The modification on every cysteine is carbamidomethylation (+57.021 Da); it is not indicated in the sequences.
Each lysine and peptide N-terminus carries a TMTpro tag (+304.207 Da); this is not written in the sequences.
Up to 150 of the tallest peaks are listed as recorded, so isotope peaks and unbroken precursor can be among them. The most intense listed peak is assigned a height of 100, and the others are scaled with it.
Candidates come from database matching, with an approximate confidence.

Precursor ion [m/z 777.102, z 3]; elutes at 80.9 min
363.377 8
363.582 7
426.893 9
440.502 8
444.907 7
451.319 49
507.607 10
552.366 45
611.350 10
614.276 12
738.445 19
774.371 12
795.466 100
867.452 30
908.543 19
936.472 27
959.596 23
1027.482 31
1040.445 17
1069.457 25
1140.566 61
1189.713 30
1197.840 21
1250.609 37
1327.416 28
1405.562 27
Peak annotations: y1 +K = 451.319; y2 +T = 552.366; y3 +W = 738.445; y4 +G = 795.466; y5 +L = 908.543; y8 +PAL = 1189.713; b5 = 867.452; b6 +C = 1027.482; b7 +I = 1140.566
Suggested sequence: EFSAQCIPALLGWTK (very high)
Calculated monoisotopic mass: 2328.2797 Da
Explained intensity: 57%
Cleavages seen: 8 of 14
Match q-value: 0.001
From protein: E3 ubiquitin-protein ligase listerin (LTN1, O94822)
Protein positions: 1141-1155
Residues the ladder does not order: E1-Q5, P8-L10

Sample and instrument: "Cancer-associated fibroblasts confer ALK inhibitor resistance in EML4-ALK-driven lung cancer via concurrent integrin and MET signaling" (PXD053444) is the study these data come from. The sample was sourced from Homo sapiens. The sample: run type: fraction series; extract: whole proteome (no phospho-enrichment); tmt channels: vehicle (DMSO) or ALK inhibitor (AL1), monoculture or coculture with fibroblasts, 4 replicates each; fraction: 05. Proteins were digested with trypsin. Which instrument? Q Exactive.